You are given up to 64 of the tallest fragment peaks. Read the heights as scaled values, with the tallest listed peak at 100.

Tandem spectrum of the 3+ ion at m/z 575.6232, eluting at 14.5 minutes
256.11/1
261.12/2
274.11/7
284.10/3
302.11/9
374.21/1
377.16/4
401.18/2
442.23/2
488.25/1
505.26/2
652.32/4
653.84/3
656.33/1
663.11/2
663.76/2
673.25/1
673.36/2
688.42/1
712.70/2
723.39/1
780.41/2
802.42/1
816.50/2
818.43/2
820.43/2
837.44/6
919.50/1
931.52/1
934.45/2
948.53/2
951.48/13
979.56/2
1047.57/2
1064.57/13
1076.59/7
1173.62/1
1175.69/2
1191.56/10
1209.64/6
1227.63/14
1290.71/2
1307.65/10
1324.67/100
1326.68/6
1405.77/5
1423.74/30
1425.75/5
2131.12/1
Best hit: DWVPYINGKFKKDD (0.99)
Modified residues: none
Formula: C81H117N19O23
Share of listed intensity explained: 76%
Bond coverage: 10 of 13
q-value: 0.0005
From protein: Cytochrome b-c1 complex subunit 10 (Uqcr11, Q9CPX8)
Residues: 43-56
Order taken from the database: D1-W2, K12-D14
Peak assignments:
256.11/1 "unassigned"
261.12/2 "internal PY"
274.11/7 "a2"
284.10/3 "b2-18"
302.11/9 "b2"
374.21/1 "internal PYI"
377.16/4 "y3"
401.18/2 "b3"
442.23/2 "y11^3"
488.25/1 "unassigned"
505.26/2 "y4"
652.32/4 "y5"
653.84/3 "y11-18^2"
656.33/1 "unassigned"
663.11/2 "unassigned"
663.76/2 "unassigned"
673.25/1 "unassigned"
673.36/2 "internal PYINGK"
688.42/1 "unassigned"
712.70/2 "unassigned"
723.39/1 "unassigned"
780.41/2 "y6"
802.42/1 "unassigned"
816.50/2 "unassigned"
818.43/2 "unassigned"
820.43/2 "unassigned"
837.44/6 "y7"
919.50/1 "unassigned"
931.52/1 "unassigned"
934.45/2 "y8-17"
948.53/2 "unassigned"
951.48/13 "y8"
979.56/2 "unassigned"
1047.57/2 "unassigned"
1064.57/13 "y9"
1076.59/7 "unassigned"
1173.62/1 "unassigned"
1175.69/2 "unassigned"
1191.56/10 "unassigned"
1209.64/6 "unassigned"
1227.63/14 "y10"
1290.71/2 "unassigned"
1307.65/10 "y11-17"
1324.67/100 "y11"
1326.68/6 "unassigned"
1405.77/5 "unassigned"
1423.74/30 "y12"
1425.75/5 "unassigned"
2131.12/1 "unassigned"

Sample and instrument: Species sampled: Mus musculus. Protease: none. Acquisition instrument: timsTOF Pro.